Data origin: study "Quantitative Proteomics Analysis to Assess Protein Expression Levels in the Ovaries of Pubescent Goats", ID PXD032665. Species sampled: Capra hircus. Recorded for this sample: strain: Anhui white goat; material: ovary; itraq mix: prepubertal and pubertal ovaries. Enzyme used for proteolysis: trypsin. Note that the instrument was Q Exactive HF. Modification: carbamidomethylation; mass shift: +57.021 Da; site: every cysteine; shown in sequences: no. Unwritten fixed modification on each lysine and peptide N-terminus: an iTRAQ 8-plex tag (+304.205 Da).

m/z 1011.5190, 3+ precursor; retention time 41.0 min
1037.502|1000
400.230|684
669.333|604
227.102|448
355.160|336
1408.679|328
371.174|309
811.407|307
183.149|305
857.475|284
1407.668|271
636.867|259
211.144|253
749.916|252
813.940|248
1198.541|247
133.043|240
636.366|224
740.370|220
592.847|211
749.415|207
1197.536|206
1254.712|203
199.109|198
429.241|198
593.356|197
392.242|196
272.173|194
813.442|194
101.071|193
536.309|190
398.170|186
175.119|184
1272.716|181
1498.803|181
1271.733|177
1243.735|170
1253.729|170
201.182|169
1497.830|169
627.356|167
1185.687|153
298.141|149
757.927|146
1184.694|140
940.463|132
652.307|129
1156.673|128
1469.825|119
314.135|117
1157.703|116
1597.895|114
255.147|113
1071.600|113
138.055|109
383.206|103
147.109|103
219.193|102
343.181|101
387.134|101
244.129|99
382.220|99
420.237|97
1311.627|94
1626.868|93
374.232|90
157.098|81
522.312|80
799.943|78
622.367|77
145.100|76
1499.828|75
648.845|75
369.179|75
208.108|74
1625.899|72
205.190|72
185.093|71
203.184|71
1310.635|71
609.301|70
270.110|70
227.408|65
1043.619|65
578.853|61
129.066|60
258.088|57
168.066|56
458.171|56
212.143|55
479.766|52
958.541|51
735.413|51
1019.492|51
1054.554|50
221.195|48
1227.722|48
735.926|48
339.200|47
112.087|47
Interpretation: SPRPDTLLSPEQPLCPEAAPGDQPR [high]
Mods: only the fixed ones
Theoretical neutral mass: 3031.5340 Da
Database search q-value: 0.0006
Measured neutral mass: 3031.535 Da
Order not fixed by the main ion series: P2-D5, P10-E11, P20-D22
Explained peaks: 175.12 is y1; 272.17 is y2; 400.23 is y3; 669.33 is y6; 740.37 is y7; 811.41 is y8; 940.46 is y9; 1037.50 is y10; 1197.54 is y11; 1310.64 is y12; 1407.67 is y13; 392.24 is b1; 857.48 is b5; 429.24 is b5^2; 958.54 is b6; 479.77 is b6^2; 1071.60 is b7; 536.31 is b7^2; 1184.69 is b8; 592.85 is b8^2; 1271.73 is b9; 636.37 is b9^2; 1497.83 is b11; 749.42 is b11^2; 1625.90 is b12; 813.44 is b12^2; 255.15 is y2-NH3; 382.22 is y3-H2O; 383.21 is y3-NH3; 652.31 is y6-NH3; 1019.49 is y10-H2O; 420.24 is b5-H2O^2; 1253.73 is b9-H2O; 1254.71 is b9-NH3; 627.36 is b9-H2O^2; 1043.62 is a7; 1243.74 is a9; 1469.83 is a11; 1597.90 is a12; 157.10 is internal SP-CO; 183.15 is internal PL-CO; 185.09 is internal SP; 199.11 is internal PE-CO; 211.14 is internal PL; 227.10 is internal PE; 270.11 is internal PGD; 298.14 is internal PEA; 314.14 is internal PDT; 339.20 is internal QPL; 355.16 is internal PEQ; 369.18 is internal PEAA; 371.17 is internal PLC; 387.13 is internal CPE; 398.17 is internal PGDQ; 458.17 is internal CPEA; 101.07 is imm(Q); 112.09 is imm(R-NH3); 133.04 is imm(C(cam)); 636.87 is b9^2 iso1; 749.92 is b11^2 iso1; 813.94 is b12^2 iso1; 1198.54 is y11 iso1; 1311.63 is y12 iso1; 1408.68 is y13 iso1